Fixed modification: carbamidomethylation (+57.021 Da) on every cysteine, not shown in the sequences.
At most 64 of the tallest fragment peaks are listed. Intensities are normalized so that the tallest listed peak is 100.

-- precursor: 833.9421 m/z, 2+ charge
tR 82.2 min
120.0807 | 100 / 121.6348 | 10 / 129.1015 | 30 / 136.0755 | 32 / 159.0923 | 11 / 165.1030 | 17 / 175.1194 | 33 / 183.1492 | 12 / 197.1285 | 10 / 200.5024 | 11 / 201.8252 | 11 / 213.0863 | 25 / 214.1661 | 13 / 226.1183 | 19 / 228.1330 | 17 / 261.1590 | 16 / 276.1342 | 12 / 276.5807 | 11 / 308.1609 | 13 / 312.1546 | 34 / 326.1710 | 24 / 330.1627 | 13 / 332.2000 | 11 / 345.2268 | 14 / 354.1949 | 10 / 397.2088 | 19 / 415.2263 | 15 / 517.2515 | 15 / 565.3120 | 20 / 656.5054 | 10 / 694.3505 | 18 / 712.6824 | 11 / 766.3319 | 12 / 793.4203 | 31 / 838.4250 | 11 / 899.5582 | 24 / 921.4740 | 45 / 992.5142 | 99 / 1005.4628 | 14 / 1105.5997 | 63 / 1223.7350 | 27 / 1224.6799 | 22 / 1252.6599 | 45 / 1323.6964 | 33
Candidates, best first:
  ETLAFLAQVEYNLR - 99%
Modifications: none; Chemical formula: C76H119N19O23; Error: -1.8 ppm; Matched intensity: 61%; Backbone bonds with an ion: 9 of 13; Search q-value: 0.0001; Organism: Aspergillus brasiliensis; Precursor neutral mass: 1665.870 Da; Residues whose order the peaks leave open: E1-L3, Y11-L13
Assigned peaks: imm. F = 120.0807, imm. Y = 136.0755, y1 = 175.1194, b2-H2O = 213.0863, internal-QV = 228.1330, internal-FL = 261.1590, b3-H2O = 326.1710, b4-H2O = 397.2088, b4 = 415.2263, y4 = 565.3120, y5 = 694.3505, y6 = 793.4203, y7 = 921.4740, y8 = 992.5142, y9 = 1105.5997, y10 = 1252.6599, y11 = 1323.6964

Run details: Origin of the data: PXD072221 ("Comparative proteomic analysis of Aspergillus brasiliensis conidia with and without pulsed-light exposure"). Sample from Aspergillus brasiliensis CBS 101740. Shotgun proteomics compared Aspergillus brasiliensis conidia exposed to a high-fluence pulsed-light treatment (xenon lamp) with untreated conidia, to assess molecular alterations such as oxidative damage. Four biological replicates per condition, label-free. Experimental condition: strain: CBS 101740; material: conidia; treatment: untreated control; dose: 0 J/cm2. Proteolysis was carried out with trypsin. The instrument used was Q Exactive HF.